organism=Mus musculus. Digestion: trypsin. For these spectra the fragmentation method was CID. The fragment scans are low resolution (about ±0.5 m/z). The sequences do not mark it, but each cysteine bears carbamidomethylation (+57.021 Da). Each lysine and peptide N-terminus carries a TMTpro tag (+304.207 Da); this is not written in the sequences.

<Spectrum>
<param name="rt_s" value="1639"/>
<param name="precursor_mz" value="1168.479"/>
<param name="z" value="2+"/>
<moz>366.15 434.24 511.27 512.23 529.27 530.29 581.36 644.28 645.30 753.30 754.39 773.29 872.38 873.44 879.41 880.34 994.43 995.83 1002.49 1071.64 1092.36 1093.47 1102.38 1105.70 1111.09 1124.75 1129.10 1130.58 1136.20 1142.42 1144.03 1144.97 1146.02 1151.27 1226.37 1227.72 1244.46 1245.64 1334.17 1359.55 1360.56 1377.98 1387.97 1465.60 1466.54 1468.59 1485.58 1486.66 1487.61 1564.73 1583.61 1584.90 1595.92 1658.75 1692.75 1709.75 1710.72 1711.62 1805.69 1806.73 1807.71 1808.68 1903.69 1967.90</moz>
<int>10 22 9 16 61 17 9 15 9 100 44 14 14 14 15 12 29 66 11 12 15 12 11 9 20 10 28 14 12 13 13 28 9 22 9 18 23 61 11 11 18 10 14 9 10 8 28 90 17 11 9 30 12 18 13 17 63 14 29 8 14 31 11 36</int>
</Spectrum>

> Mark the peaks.
y4 (529.27), y5 +D (644.28), y6 +E (773.29), y7 +V (872.38), y10 +ENE (1244.46), y11 +D (1359.55), y13 +GS(ph) (1583.61), b1 +E (434.24), b2 +F (581.36), b4 +GD (753.30), b7 +GS(ph)D (1092.36), b12 (1692.75), b13 +D (1807.71), y4-18 (511.27), y4-17 (512.23), y13-98 (1485.58), b6-98 (879.41), b7-98 (994.43), b11-98 (1465.60), b13-98 (1709.75), y4 13C (530.29), b4 13C (754.39), b7 13C (1093.47), b11-98 13C (1466.54)

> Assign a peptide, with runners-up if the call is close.
EFGDGS(ph)DENEVEDQEPR (0.99)

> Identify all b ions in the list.
b1, b2, b4, b7, b12 and b13.

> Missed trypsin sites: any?
Zero.

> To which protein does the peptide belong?
DnaJ homolog subfamily C member 21 (Dnajc21, E9Q8D0), residues 278 to 294.